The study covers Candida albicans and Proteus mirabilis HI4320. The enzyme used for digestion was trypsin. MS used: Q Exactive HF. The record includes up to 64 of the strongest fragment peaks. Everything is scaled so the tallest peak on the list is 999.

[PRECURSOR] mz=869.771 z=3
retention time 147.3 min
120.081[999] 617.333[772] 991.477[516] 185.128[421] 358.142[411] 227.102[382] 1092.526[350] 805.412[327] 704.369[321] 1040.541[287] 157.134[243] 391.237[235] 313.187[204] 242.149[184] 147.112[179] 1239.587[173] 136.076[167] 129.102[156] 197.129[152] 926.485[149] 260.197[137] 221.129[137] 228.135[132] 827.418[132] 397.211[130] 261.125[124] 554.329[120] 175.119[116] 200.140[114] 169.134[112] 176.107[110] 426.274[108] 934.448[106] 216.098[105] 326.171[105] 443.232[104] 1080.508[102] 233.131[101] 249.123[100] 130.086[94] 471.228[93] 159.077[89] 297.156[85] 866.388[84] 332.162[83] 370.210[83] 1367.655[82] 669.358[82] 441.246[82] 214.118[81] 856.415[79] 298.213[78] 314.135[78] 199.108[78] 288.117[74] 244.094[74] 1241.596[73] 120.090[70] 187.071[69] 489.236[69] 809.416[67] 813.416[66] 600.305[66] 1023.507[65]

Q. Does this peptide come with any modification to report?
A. Modifications to report: none.

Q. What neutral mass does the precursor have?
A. 2606.291 Da [(m/z − 1.00728) × 3].

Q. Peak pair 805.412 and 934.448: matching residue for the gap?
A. Here the gap is 129.036, a match for glutamate (E) with its residue mass of 129.043.

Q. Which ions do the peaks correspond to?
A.
y1: 147.112
y2: 260.197
y3: 391.237
y5: 617.333
y6: 704.369
y7: 805.412
y8: 934.448
y9: 991.477
y10: 1092.526
y11: 1239.587
y13: 1367.655
b2: 185.128
b3: 298.213
b5: 426.274
b6: 554.329
b7: 669.358
b9: 827.418
b10: 926.485
b11: 1040.541
y1-H2O: 129.102
y1-NH3: 130.086
y5-NH3: 600.305
b9-H2O: 809.416
b11-NH3: 1023.507
a2: 157.134
TG internal: 159.077
GE internal: 187.071
PE-CO internal: 199.108
NL-CO internal: 200.140
VN internal: 214.118
SGA internal: 216.098
FT-CO internal: 221.129
PE internal: 227.102
NL internal: 228.135
ALG internal: 242.149
QD internal: 244.094
FT internal: 249.123
TGE internal: 288.117
ALGA internal: 313.187
SPE internal: 314.135
PEM internal: 358.142
LGAQ internal: 370.210
PEML internal: 471.228
immonium F: 120.081

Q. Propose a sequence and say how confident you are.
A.
  IALGAQDTGVNLSGAFTGETSPEMLK: 0.99